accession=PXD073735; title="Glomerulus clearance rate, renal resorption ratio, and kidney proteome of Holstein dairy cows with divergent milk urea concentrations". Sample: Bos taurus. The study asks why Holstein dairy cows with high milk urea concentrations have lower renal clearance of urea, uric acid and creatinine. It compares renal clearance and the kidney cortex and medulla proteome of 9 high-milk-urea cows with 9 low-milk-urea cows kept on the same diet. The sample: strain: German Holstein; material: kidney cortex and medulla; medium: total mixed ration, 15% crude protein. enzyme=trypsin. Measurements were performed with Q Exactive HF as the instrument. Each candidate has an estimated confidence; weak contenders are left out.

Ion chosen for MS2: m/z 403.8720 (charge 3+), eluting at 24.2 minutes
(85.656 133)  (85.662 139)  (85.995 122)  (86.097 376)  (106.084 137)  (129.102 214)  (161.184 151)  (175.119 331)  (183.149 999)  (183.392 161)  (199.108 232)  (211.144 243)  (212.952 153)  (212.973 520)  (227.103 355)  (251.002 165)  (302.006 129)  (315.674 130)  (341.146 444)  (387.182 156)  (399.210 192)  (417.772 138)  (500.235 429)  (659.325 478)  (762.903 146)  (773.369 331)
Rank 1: PLPENPYHSR - 0.99
Mods: none
Molecular formula: C54H80N16O16
Error: +0.3 ppm
Share of listed intensity explained: 63%
Backbone bonds with an ion: 5 of 9
Source protein: NADH dehydrogenase [ubiquinone] 1 alpha subcomplex subunit 8 (NDUFA8, P42029)
Organism: Bos taurus
Neutral mass: 1208.594 Da
Residues the ladder does not order: P1-L2, P3-E4, P6-Y7, H8-S9
Labelled peaks:
m/z 175.119: y1+
m/z 399.210: y3+
m/z 659.325: y5+
m/z 773.369: y6+
m/z 500.235: y8++
m/z 211.144: b2+
m/z 183.149: a2+
m/z 199.108: internal PE-CO
m/z 227.103: internal PE
m/z 341.146: internal PEN
m/z 86.097: L/I immonium